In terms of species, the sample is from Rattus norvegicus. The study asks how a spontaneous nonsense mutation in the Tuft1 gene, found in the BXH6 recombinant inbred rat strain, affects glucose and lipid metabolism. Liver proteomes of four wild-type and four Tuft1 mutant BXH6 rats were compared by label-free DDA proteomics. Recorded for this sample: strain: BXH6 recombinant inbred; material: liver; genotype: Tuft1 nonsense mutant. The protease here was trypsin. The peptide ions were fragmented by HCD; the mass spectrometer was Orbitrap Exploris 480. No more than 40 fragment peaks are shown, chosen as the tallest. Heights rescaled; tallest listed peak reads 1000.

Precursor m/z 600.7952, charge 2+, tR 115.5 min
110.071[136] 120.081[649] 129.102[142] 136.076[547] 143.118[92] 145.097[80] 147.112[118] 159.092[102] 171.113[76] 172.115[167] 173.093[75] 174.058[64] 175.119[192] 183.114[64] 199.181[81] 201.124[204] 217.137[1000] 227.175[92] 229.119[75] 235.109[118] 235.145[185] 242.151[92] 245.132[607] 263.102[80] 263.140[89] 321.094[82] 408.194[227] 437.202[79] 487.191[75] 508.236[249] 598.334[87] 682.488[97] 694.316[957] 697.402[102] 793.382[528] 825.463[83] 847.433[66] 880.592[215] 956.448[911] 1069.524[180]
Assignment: MLYVWALC(+45.99)R
Estimated confidence: 99%
Modifications: methylthio (MMTS) blocking on C8
Formula: C55H85N13O11S3
Intensity explained: 65%
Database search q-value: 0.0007
Fragment assignments: imm. Y = 136.08 | imm. W = 159.09 | y_1 = 175.12 | a_2 = 217.14 | YV-CO internal = 235.15 | b_2 = 245.13 | YV internal = 263.14 | b_3 = 408.19 | y_3 = 437.20 | y_4 = 508.24 | y_5 = 694.32 | y_6 = 793.38 | y_7 = 956.45 | y_8 = 1069.52